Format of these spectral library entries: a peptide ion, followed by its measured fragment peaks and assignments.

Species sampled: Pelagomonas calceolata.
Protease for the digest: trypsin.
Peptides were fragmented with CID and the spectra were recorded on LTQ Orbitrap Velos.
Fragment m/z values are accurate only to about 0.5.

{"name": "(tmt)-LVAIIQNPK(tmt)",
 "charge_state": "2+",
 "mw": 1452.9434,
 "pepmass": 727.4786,
 "peak_mz": [230.08,315.27,343.21,344.41,376.27,414.27,442.32,443.33,473.33,474.30,513.39,514.51,587.40,588.40,598.41,619.26,626.47,627.45,655.13,697.42,698.43,699.38,739.72,740.62,828.53,829.56,867.66,868.64,941.67,942.80,981.68,982.66,1012.68,1013.71,1111.76,1112.69,1296.82,1297.84,1298.76,1299.91],
 "int": [271,114,283,69,244,74,409,85,1000,187,667,187,222,68,89,188,702,221,148,178,322,87,334,82,456,213,268,130,211,106,298,185,340,150,206,104,183,125,73,83],
 "annotation": ["","a(1)","b(1)","","y(1)","a(2)","b(2)","b(2) M+1","y(2)","y(2) M+1","b(3)","b(3) M+1","y(3)","y(3) M+1","","","b(4)","b(4) M+1","","y(4)-H2O","y(4)-NH3","y(4)-NH3 M+1","b(5)","b(5) M+1","y(5)","y(5) M+1","b(6)","b(6) M+1","y(6)","y(6) M+1","b(7)","b(7) M+1","y(7)","y(7) M+1","y(8)","y(8) M+1","","","",""]}
Probability: 0.99

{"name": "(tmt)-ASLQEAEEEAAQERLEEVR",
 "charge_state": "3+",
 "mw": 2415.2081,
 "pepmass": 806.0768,
 "peak_mz": [274.18,379.91,388.37,401.65,403.36,544.62,601.09,629.42,630.36,665.58,692.27,707.40,708.46,729.81,730.46,757.50,758.44,763.52,772.95,773.79,829.53,830.34,886.49,894.88,904.59,958.44,959.73,994.12,1007.63,1008.67,1057.86,1058.80,1063.54,1072.74,1087.68,1094.58,1122.18,1130.45,1131.84,1216.65],
 "int": [196,45,59,42,47,52,232,75,51,111,45,148,42,65,70,43,148,57,129,61,102,145,47,44,50,124,45,46,198,129,52,296,64,1000,51,84,134,331,290,54],
 "annotation": ["y(2)","","b(2)","","y(3)","","y(10)++","b(4)","","y(11)++","","","","y(12)++","","","b(5)","","","","b(6)","y(14)++","b(14)++","","","y(16)++ or b(7)","","","b(16)++","","","y(18)++","","","b(8)","","","","","b(9)"]}
Probability: 0.99

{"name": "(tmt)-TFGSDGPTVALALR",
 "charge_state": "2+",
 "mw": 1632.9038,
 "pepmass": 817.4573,
 "peak_mz": [287.42,331.20,478.33,479.22,488.13,535.47,537.47,543.34,582.00,622.49,719.39,736.44,737.41,738.37,739.33,768.22,786.48,787.42,840.64,897.60,898.59,899.73,974.55,992.54,1091.62,1099.57,1156.73,1157.82,1162.66,1303.77,1304.80,1347.01,1404.99,1459.96,1475.89,1476.95,1477.80,1479.02,1479.78,1480.86],
 "int": [42,78,74,63,42,72,107,61,74,53,70,49,886,283,50,194,63,60,56,1000,459,104,58,49,44,53,118,85,61,117,80,64,48,53,62,177,114,60,55,44],
 "annotation": ["","b(1)","b(2)","","","b(3)","","y(5)","","b(4)","b(5)-H2O","","b(5)","b(5) M+1","","","","","y(8)","y(9)","y(9) M+1","","b(8)-H2O","b(8)","b(9)","y(11)","y(12)","y(12) M+1","b(10)","y(13)","y(13) M+1","","","b(13)","","","","","",""]}
Probability: 0.99

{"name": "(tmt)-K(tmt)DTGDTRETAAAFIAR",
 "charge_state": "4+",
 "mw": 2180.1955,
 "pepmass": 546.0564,
 "peak_mz": [175.09,230.13,351.74,352.66,376.29,411.63,439.73,445.03,452.32,460.75,473.43,488.29,489.06,503.20,506.26,507.87,514.37,516.30,559.94,577.37,581.94,582.89,595.30,604.10,605.18,608.64,614.12,646.32,648.48,651.40,669.96,673.74,674.83,675.91,719.47,740.72,741.59,818.43,820.57,911.95],
 "int": [18,30,80,20,25,21,26,18,38,17,21,798,223,18,23,15,22,15,34,21,30,25,30,1000,74,96,24,31,23,20,36,17,22,109,15,115,17,17,27,23],
 "annotation": ["","","","","","","","","","","","","","","y(4)","","","","","y(5)","","","","y(11)++","","b(13)+++","","","y(6)","","","","","","","y(14)++","","","y(8)",""]}
Probability: 0.99

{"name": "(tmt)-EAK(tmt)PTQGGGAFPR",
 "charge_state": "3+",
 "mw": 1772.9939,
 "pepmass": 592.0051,
 "peak_mz": [230.18,255.24,359.39,376.38,380.38,394.65,430.26,471.47,479.69,493.78,513.96,514.60,544.05,548.60,557.38,559.81,561.55,563.00,642.97,643.75,661.36,662.57,664.54,672.90,678.67,708.74,737.93,738.74,752.25,772.98,773.58,787.60,800.58,801.47,808.90,809.72,810.64,811.79,987.58,988.76],
 "int": [266,79,142,101,218,299,114,94,93,102,137,242,94,109,109,108,79,87,238,106,199,80,134,135,615,324,99,125,510,195,89,94,171,115,1000,786,807,102,230,139],
 "annotation": ["","y(2)-NH3","b(1)","","","","b(2)","","","","","","","b(6)-H2O++","b(6)++","","","","b(9)++","","y(7)","","","y(11)++","b(10)++","y(12)++","","","b(11)++","","","b(3)","b(12)++","","","","","","y(10)","y(10) M+1"]}
Probability: 0.99